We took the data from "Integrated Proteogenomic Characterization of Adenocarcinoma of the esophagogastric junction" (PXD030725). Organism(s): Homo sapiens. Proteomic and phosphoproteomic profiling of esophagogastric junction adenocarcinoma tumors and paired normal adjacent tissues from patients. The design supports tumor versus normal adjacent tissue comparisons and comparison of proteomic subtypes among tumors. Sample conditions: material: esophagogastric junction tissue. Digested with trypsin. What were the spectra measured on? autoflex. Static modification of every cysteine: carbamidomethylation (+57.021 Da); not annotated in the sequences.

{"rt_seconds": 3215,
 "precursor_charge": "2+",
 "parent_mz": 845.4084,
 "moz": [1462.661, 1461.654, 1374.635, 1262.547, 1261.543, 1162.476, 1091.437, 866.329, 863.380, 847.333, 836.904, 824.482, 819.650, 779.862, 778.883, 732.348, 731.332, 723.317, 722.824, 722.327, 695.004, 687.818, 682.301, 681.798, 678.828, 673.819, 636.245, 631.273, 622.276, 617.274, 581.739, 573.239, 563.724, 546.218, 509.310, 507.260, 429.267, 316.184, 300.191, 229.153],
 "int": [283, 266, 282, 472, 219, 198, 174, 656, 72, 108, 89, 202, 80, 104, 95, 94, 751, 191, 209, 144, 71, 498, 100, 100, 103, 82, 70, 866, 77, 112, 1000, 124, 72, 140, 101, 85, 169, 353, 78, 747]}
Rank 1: TLTIFM[+15.9949]EYMPGGSVK
Reliability: weak
Ion assignments: 1261.543: y11, 631.273: y11(2+), 1374.635: y12 +I, 687.818: y12(2+), 316.184: b3 +TLT, 429.267: b4 +I, 229.153: y2-NH3, 622.276: y11-H2O(2+), 836.904: p-NH3(2+)